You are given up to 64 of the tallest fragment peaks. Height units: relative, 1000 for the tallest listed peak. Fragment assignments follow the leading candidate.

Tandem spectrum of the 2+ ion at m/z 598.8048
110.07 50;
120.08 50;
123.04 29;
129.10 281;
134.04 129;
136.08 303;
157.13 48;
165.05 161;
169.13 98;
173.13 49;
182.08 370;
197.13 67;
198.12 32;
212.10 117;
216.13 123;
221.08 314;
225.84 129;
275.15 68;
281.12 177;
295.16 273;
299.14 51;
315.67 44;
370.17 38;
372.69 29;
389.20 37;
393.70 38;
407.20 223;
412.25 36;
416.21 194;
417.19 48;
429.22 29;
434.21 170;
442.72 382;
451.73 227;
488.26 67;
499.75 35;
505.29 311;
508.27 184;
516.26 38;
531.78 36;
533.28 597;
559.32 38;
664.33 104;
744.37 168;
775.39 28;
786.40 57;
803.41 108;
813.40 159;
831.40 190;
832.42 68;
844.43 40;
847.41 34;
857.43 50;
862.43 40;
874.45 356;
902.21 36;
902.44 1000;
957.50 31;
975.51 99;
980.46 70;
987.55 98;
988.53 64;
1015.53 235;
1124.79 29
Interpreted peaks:
ion	m/z
b8	902.44
b4	533.28
b8-H2O++	442.72
y1	182.08
a8	874.45
a4	505.29
Y immonium	136.08
y2	295.16
b9	1015.53
b8++	451.73
b7-H2O++	407.20
b7++	416.21
b7	831.40
b9++	508.27
internal-PNS-H2O	281.12
b3	434.21
b6	744.37
b7-H2O	813.40
internal-PN	212.10
y6	664.33
internal-VP-CO	169.13
internal-VP	197.13
internal-PNS	299.14
b3-NH3	417.19
b5++	315.67
b4-NH3	516.26
internal-PNSA	370.17
b9-NH3++	499.75
b6++	372.69
ID: RYNVPNSAIY [99%]
Calculated mass: 1195.5986 Da
Precursor error: -2.9 ppm
Share of listed intensity explained: 70%
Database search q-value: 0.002
Taxon: Homo sapiens
Residues whose order the peaks leave open: R1-N3

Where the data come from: The origin of the sample is Homo sapiens. Recorded for this sample: strain: Expi293F; material: purified recombinant PBAF complex bound to acetylated nucleosome; treatment: DSS cross-linking with ADP-BeF3. Cleavage enzyme: trypsin. MS2 spectra: HCD, acquired on Q Exactive.